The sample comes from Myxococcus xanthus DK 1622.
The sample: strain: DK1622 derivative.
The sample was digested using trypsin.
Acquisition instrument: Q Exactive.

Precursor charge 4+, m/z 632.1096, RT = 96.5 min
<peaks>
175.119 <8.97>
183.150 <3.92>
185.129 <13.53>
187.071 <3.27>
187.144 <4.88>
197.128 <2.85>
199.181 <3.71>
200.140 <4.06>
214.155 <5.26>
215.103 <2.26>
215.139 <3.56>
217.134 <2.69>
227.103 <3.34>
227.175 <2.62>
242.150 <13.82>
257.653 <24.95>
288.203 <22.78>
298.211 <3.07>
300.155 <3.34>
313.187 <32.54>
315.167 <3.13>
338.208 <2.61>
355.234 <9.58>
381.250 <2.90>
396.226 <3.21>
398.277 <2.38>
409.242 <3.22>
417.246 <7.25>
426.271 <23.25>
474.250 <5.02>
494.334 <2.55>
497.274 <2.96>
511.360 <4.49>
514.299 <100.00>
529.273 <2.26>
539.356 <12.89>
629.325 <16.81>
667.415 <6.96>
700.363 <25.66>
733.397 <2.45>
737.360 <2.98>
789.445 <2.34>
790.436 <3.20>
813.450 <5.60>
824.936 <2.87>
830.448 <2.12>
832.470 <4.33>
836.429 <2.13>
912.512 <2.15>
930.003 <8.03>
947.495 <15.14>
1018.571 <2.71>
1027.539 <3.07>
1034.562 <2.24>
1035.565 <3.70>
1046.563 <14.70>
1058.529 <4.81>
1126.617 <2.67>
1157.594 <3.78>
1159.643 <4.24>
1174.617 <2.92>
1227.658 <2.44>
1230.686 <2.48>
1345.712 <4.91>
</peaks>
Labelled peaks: 175.119 y1; 185.129 b2; 187.071 int. AD; 199.181 int. LL-CO; 214.155 int. LQ-CO; 215.103 int. VD; 227.103 int. PE; 227.175 int. LL; 242.150 int. LQ; 257.653 y4²⁺; 288.203 y2; 300.155 int. LAD; 313.187 b3; 315.167 y5²⁺; 355.234 int. LQL; 396.226 int. QPLG; 398.277 a4; 409.242 b4-NH3; 417.246 y3; 426.271 b4; 497.274 y4-NH3; 511.360 a5; 514.299 y4; 539.356 b5; 629.325 y5; 667.415 b6; 700.363 y6; 813.450 y7; 824.936 y15²⁺; 912.512 y8; 930.003 y17²⁺; 1027.539 y9; 1126.617 y10; 1227.658 y11
Suggested sequence: ALQLLQPLGQVHTVDVLADPEIR - 99%
Mods: none
Molecular formula: C113H189N31O34
Monoisotopic mass: 2524.4013 Da
Precursor mass error: +3.2 ppm
Explained intensity: 76%
Bond coverage: 17 of 22
Source protein: Glutaredoxin (MXAN_2024, Q1DAS0)
Species: Myxococcus xanthus
Measured neutral mass: 2524.409 Da